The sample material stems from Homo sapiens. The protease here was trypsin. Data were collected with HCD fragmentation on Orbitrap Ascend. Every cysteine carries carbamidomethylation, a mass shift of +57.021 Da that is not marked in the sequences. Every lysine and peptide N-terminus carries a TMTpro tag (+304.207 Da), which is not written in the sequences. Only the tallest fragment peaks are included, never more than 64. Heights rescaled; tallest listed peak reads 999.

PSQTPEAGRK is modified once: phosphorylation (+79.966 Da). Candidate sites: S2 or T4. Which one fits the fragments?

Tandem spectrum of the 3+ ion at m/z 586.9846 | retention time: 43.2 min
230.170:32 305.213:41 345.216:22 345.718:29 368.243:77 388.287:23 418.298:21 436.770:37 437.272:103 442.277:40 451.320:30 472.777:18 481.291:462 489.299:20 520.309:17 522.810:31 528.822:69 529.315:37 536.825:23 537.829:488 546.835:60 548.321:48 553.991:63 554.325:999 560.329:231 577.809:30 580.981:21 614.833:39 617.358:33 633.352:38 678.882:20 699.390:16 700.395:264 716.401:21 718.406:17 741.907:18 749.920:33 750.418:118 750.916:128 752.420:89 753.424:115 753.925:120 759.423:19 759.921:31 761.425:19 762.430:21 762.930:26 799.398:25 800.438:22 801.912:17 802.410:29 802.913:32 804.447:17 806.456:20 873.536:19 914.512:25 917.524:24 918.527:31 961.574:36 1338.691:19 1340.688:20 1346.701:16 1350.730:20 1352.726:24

The peptide is PSQT[Phospho]PEAGRK, with the modification on T4. It is T4, and not S2, that fits b2 at 489.299 and b3 at 617.358.

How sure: 0.98
Peak labels:
y1 451.320
y4(2+) 368.243
y6 961.574
y6(2+) 481.291
b2 489.299
b3 617.358
y6-NH3(2+) 472.777
y7-H3PO4(2+) 522.810
b4-H3PO4 700.395
precursor-H3PO4(3+) 554.325
precursor-H2O(3+) 580.981
tag ion 305.213